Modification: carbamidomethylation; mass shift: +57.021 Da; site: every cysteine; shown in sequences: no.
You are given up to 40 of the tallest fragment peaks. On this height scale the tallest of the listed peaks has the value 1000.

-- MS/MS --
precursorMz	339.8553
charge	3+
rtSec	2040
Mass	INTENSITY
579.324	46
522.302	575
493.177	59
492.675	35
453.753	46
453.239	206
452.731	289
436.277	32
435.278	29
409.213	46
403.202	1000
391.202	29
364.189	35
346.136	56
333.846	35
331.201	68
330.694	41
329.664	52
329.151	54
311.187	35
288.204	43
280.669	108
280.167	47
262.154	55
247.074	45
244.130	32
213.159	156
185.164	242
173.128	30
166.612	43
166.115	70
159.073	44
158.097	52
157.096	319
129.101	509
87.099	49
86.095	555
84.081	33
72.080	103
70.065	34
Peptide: LVMDLDRR
Confidence: 90%
Could also be: none in contention
Cleavages seen: 4 of 7 | Protein: Luc7-like protein 3 (L484_001267, W9SDJ6) | Protein positions: 90-97
Assignments:
m/z 166.12: y2++
m/z 280.17: y4++
m/z 403.20: y6++
m/z 452.73: y7++
m/z 213.16: b2+
m/z 185.16: a2+
m/z 333.85: precursor-H2O+++
m/z 247.07: internal MD
m/z 72.08: V immonium
m/z 86.10: L/I immonium
m/z 87.10: L/I immonium 13C

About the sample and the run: Sample: Morus alba. Sample conditions: material: suspension culture cells; extract: total protein, phenol extraction, tryptic digest. The protease here was trypsin. Spectra were recorded on 6550 iFunnel Q-TOF LC/MS using CID fragmentation.